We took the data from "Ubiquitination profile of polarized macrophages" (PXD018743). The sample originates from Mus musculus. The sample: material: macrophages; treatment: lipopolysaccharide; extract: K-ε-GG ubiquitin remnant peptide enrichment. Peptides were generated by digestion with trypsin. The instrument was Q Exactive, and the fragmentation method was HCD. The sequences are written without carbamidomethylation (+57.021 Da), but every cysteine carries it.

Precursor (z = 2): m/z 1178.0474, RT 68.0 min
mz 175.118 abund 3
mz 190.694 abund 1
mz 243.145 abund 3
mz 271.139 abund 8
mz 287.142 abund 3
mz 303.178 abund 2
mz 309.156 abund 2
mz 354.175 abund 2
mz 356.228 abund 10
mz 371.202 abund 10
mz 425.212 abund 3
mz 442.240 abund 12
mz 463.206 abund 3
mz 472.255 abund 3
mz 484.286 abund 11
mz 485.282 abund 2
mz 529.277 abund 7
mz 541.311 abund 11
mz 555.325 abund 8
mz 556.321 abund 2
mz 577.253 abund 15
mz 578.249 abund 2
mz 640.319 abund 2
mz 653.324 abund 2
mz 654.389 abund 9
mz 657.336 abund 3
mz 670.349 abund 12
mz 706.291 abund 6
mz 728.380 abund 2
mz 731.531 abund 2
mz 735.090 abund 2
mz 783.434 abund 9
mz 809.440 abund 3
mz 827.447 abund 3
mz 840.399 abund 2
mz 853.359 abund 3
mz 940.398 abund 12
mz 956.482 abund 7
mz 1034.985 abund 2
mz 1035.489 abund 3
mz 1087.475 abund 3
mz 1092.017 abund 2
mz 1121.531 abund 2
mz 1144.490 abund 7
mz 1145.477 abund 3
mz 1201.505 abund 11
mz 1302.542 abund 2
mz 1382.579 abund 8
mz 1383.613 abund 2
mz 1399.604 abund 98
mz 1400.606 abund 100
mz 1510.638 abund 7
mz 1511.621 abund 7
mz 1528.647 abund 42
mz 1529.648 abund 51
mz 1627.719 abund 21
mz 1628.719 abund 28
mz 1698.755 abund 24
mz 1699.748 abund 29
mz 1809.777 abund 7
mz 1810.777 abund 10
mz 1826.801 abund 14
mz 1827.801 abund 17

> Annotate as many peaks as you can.
175.118 = y1; 287.142 = b2; 303.178 = y2; 356.228 = internal LK(gg); 371.202 = internal K(gg)Q; 442.240 = internal K(gg)QA; 463.206 = y3; 484.286 = internal LK(gg)Q; 529.277 = b3; 541.311 = internal K(gg)QAV; 555.325 = internal LK(gg)QA; 577.253 = y4; 640.319 = b4-17; 657.336 = b4; 706.291 = y5; 728.380 = b5; 809.440 = b6-18; 827.447 = b6; 853.359 = y6; 940.398 = y7; 956.482 = b7; 1034.985 = y17^2+; 1035.489 = y17^2+ 13C; 1087.475 = y8; 1144.490 = y9; 1201.505 = y10; 1302.542 = y11; 1382.579 = y12-17; 1399.604 = y12; 1400.606 = y12 13C; 1510.638 = y13-18; 1511.621 = y13-17; 1528.647 = y13; 1529.648 = y13 13C; 1627.719 = y14; 1628.719 = y14 13C; 1698.755 = y15; 1699.748 = y15 13C; 1809.777 = y16-17; 1810.777 = y16-17 13C; 1826.801 = y16; 1827.801 = y16 13C

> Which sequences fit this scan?
1. (ac)-MLK(gg)QAVEPTGGFSFENCQR	0.99

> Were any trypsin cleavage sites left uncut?
Missed sites: 0.

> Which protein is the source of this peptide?
Proteasome subunit beta type-10 (Psmb10, O35955), residues 1 to 19.

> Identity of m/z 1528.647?
Peak m/z 1528.647 -> y13: the last 13 residues (EPTGGFSFENCQR), charge 1+.